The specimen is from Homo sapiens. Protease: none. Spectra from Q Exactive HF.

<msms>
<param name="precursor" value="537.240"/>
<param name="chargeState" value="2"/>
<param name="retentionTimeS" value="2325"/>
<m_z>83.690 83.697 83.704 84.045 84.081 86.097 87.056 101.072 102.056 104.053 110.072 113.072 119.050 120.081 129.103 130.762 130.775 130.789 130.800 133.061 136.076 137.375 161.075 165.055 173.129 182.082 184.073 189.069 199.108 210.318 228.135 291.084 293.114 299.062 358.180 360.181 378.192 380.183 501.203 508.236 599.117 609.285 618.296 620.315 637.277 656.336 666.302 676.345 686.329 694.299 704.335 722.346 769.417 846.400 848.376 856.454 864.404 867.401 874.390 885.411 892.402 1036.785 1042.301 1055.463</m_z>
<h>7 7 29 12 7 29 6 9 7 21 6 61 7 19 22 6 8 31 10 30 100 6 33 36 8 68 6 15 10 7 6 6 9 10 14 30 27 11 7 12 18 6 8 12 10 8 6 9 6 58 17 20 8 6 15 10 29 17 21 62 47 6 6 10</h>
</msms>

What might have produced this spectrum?
GMYREGPTY, 99%

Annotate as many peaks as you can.
84.045 immonium E-H2O; 102.056 immonium E; 104.053 immonium M; 136.076 immonium Y; 161.075 a2; 182.082 y1; 189.069 b2; 199.108 int. PT; 380.183 y3; 508.236 b4; 609.285 a5; 637.277 b5; 666.302 a6; 694.299 b6; 704.335 y6-H2O; 722.346 y6; 864.404 a8; 867.401 y7-H2O; 874.390 b8-H2O; 885.411 y7; 892.402 b8

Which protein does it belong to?
ETS translocation variant 1 (ETV1, P50549), residues 321 to 329.

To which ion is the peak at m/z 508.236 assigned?
The ion observed at m/z 508.236 is b4. It represents the first 4 residues (GMYR), charge 1+.